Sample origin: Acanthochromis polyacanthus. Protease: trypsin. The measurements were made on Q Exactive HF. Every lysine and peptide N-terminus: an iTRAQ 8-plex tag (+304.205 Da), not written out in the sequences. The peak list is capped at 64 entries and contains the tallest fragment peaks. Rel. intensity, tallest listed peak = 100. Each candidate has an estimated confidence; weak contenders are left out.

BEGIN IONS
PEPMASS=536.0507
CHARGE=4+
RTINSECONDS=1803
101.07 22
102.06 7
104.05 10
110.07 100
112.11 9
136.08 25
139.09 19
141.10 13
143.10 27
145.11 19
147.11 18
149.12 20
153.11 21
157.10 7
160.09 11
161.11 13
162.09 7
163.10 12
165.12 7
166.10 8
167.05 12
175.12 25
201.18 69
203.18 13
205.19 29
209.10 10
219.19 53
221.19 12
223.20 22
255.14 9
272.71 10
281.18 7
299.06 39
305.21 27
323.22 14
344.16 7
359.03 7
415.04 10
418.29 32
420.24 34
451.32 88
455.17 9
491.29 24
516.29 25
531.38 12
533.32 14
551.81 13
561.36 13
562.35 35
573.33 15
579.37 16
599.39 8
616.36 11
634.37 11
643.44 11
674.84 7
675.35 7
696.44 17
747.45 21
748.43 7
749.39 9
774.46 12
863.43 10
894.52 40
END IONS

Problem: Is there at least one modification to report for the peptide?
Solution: No, there is none to report.

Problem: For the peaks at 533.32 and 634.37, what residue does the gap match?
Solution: Observed 101.05, residue mass 101.05, matched to threonine (T).

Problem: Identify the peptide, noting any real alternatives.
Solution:
* DITLFHAMDTLQK (99%)

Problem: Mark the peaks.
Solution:
imm Q 101.07
imm M 104.05
imm H 110.07
cleaved tag 305.21
b1 420.24
y1 451.32
internal HAMD 455.17
b6^2 516.29
b2 533.32
b7^2 551.81
y2-18 561.36
y2-17 562.35
y2 579.37
b3-18 616.36
b3 634.37
b9^2 674.84
b9^2 iso1 675.35
b4 747.45
b5 894.52

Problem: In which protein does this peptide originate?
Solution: Metastasis associated 1 family, member 2 (A0A3Q1HH37), residues 228 to 240 (not unique: other genes encoding it, 1).

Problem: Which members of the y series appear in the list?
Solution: y1 and y2.